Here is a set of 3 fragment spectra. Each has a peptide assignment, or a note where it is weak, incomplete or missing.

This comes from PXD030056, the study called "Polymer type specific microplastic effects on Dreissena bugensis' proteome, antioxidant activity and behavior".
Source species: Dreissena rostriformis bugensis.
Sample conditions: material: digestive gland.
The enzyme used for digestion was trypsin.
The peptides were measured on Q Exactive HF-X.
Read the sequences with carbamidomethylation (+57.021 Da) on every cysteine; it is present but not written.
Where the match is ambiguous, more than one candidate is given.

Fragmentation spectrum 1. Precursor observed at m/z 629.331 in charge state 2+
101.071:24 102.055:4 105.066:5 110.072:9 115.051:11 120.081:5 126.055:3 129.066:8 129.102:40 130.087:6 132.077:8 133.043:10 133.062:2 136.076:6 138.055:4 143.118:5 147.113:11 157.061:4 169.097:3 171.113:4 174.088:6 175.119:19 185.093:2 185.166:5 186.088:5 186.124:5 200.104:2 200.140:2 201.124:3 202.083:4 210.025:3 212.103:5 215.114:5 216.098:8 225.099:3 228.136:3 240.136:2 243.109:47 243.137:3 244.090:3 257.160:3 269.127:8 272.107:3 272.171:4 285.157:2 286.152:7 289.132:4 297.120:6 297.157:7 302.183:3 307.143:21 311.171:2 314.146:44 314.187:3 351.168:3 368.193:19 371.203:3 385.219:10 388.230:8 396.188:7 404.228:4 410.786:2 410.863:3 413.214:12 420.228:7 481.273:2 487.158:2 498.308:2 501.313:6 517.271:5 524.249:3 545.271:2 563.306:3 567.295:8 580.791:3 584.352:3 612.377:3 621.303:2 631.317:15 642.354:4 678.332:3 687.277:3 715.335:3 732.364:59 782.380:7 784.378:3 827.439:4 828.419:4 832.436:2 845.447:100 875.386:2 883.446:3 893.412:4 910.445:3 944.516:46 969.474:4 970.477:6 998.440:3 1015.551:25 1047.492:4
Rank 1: GGQAVITNQ(deam)NVR
Confidence: 75%
Runners-up: GGQAVITN(deam)QNVR (confidence 20%)
What each peak is (first sequence):
175.119	y1
388.230	y3
517.271	y4
631.317	y5
732.364	y6
845.447	y7
944.516	y8
1015.551	y9
115.051	b2
243.109	b3
314.146	b4
413.214	b5
257.160	y2-NH3
371.203	y3-NH3
715.335	y6-NH3
827.439	y7-H2O
828.419	y7-NH3
563.306	y10-H2O(2+)
225.099	b3-H2O
297.120	b4-NH3
396.188	b5-NH3
215.114	a3
286.152	a4
385.219	a5
143.118	internal-AV-CO
171.113	internal-AV
186.088	internal-GQ
200.104	internal-QA
216.098	internal-TN
101.071	Q immonium

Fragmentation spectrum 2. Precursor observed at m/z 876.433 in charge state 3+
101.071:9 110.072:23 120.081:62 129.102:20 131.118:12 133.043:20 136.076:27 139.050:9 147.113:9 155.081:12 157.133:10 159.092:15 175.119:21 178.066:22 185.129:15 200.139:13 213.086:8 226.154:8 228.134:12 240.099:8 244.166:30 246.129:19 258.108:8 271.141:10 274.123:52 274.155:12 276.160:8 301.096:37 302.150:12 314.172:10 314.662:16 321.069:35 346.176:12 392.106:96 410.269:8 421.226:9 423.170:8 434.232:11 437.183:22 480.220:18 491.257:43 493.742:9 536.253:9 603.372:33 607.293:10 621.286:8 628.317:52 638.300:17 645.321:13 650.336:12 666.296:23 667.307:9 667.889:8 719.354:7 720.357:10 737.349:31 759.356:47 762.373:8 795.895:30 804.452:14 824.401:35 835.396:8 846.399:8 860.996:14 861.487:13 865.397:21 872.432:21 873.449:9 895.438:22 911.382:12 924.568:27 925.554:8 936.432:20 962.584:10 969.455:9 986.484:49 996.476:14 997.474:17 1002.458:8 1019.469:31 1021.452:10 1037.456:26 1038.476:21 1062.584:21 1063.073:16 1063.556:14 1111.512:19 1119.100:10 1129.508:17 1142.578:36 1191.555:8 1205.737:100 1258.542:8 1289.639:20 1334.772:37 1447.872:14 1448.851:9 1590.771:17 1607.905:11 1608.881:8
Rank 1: NLDHWAKATPGFFGVNLMHGSATR
Confidence: 75%
What each peak is:
175.119	y1
434.232	y4
491.257	y5
246.129	y5(2+)
628.317	y6
314.662	y6(2+)
759.356	y7
872.432	y8
986.484	y9
493.742	y9(2+)
1142.578	y11
1289.639	y12
645.321	y12(2+)
1590.771	y15
795.895	y15(2+)
228.134	b2
480.220	b4
666.296	b5
737.349	b6
969.455	y9-NH3
200.139	a2
638.300	a5
271.141	internal-GVN
302.150	internal-PGF
110.072	H immonium
120.081	F immonium
159.092	W immonium

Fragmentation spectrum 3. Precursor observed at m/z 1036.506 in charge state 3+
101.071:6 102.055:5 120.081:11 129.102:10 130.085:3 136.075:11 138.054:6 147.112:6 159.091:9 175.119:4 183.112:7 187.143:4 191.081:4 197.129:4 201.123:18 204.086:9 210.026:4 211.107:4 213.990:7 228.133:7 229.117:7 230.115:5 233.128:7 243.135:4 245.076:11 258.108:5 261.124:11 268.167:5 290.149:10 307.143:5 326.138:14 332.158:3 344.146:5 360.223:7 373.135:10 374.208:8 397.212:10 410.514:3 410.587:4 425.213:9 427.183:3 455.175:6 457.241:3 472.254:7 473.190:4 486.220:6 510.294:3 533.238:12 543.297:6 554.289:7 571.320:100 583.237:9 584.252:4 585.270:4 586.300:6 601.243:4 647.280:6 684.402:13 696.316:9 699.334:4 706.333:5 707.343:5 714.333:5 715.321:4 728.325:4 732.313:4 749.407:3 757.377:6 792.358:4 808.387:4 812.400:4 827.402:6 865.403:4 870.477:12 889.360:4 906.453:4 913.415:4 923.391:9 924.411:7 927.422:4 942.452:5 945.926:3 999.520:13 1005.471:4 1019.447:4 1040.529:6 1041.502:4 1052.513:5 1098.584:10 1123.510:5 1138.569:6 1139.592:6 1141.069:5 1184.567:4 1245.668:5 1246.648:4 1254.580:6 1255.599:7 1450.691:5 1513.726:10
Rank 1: EVDEQLLN(deam)VQNKNSSYFVEWIPNNVK
Confidence: 25%
Runners-up: EVDEQILN(deam)VQNKNSSYFVEWIPNNVK (confidence 25%); EVDEQLLNVQNKN(deam)SSYFVEWIPNNVK (confidence 15%); EVDEQLLNVQN(deam)KNSSYFVEWIPNNVK (confidence 15%)
What each peak is (first sequence):
147.112	y1
360.223	y3
571.320	y5
684.402	y6
870.477	y7
999.520	y8
1098.584	y9
1245.668	y10
1141.069	y19(2+)
229.117	b2
344.146	b3
473.190	b4
601.243	b5
714.333	b6
827.402	b7
942.452	b8
1041.502	b9
1005.471	b17(2+)
129.102	y1-H2O
130.085	y1-NH3
457.241	y4-NH3
554.289	y5-NH3
211.107	b2-H2O
326.138	b3-H2O
455.175	b4-H2O
583.237	b5-H2O
696.316	b6-H2O
102.055	a1
201.123	a2
228.133	internal-VQ
230.115	internal-EQ-CO
245.076	internal-DE
258.108	internal-EQ
373.135	internal-DEQ
425.213	internal-PNNV
486.220	internal-DEQL
101.071	Q immonium
120.081	F immonium
136.075	Y immonium
159.091	W immonium